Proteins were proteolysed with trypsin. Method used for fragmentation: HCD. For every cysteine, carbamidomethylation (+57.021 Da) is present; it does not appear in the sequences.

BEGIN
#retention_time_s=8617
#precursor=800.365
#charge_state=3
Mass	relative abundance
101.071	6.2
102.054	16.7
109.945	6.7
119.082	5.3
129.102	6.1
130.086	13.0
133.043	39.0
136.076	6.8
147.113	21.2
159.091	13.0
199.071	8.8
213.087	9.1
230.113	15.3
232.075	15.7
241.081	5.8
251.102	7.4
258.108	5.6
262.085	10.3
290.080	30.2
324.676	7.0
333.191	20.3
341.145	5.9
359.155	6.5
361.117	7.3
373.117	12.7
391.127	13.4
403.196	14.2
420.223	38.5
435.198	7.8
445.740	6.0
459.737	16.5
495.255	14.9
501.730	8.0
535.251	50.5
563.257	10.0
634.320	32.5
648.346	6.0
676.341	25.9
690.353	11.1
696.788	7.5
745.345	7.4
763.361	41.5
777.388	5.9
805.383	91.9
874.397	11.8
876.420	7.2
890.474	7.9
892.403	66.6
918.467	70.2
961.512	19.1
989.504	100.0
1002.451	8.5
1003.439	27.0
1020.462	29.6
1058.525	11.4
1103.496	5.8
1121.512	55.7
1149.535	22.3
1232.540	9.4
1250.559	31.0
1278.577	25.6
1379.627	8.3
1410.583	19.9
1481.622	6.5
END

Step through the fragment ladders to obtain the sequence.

The precursor ion (m/z 800.365, charge 3+) has a neutral mass of 2398.073 Da.

With water plus a proton (19.018) as the starting point, the y ladder from the C-terminus reads:
y1 147.113: +128.095 = K
y2 333.191: +186.078 = W
y3 420.223: +87.032 = S
y4 535.251: +115.028 = D
y5 634.320: +99.069 = V
y6 763.361: +129.041 = E
y7 892.403: +129.042 = E
y8 1020.462: +128.059 = Q
y9 1121.512: +101.050 = T
y10 1250.559: +129.047 = E
y11 1410.583: +160.024 = C(+57.02)
y12 1481.622: +71.039 = A
Step from the last y ion to MH+: 917.46 = an unassigned stretch

b series read N-terminus first; origin at a proton (1.007):
b(n) 435.198: +434.191 = an unassigned stretch
b(n) 563.257: +128.059 = Q
b(n) 676.341: +113.084 = L/I
b(n) 805.383: +129.042 = E
b(n) 918.467: +113.084 = L/I
b(n) 989.504: +71.037 = A
b(n) 1149.535: +160.031 = C(+57.02)
b(n) 1278.577: +129.042 = E
b(n) 1379.627: +101.050 = T

Reading, N- to C-terminus: [gap 434.191]QLELACETQEEVDSWK (unresolved stretches are given as masses). Leu and Ile weigh the same, so both are written L.

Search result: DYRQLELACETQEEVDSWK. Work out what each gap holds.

434.191 = DYR (calculated 434.191)
Calculated mass 2398.075 Da; observed 2398.073 Da.

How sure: confident
Peak labels: {"immonium Q": 101.071, "immonium E": 102.054, "y1-H2O": 129.102, "y1-NH3": 130.086, "immonium C(cam)": 133.043, "immonium Y": 136.076, "y1": 147.113, "immonium W": 159.091, "int(TQ)": 230.113, "int(AC)": 232.075, "a2": 251.102, "int(QE)": 258.108, "int(CE-CO)": 262.085, "int(CE)": 290.080, "y2": 333.191, "int(ETQ-H2O)": 341.145, "int(ETQ)": 359.155, "int(ACE)": 361.117, "int(CET-H2O)": 373.117, "int(CET)": 391.127, "b6(2+)": 403.196, "y3": 420.223, "b3": 435.198, "b7(2+)": 459.737, "b8(2+)": 495.255, "y8-H2O(2+)": 501.730, "y4": 535.251, "b4": 563.257, "y5": 634.320, "a5": 648.346, "b5": 676.341, "y11-H2O(2+)": 696.788, "y6-H2O": 745.345, "y6": 763.361, "a6": 777.388, "b6": 805.383, "y7-H2O": 874.397, "a7": 890.474, "y7": 892.403, "b7": 918.467, "a8": 961.512, "b8": 989.504, "y8-H2O": 1002.451, "y8-NH3": 1003.439, "y8": 1020.462, "y9-H2O": 1103.496, "y9": 1121.512, "b9": 1149.535, "y10-H2O": 1232.540, "y10": 1250.559, "b10": 1278.577, "b11": 1379.627, "y11": 1410.583, "y12": 1481.622}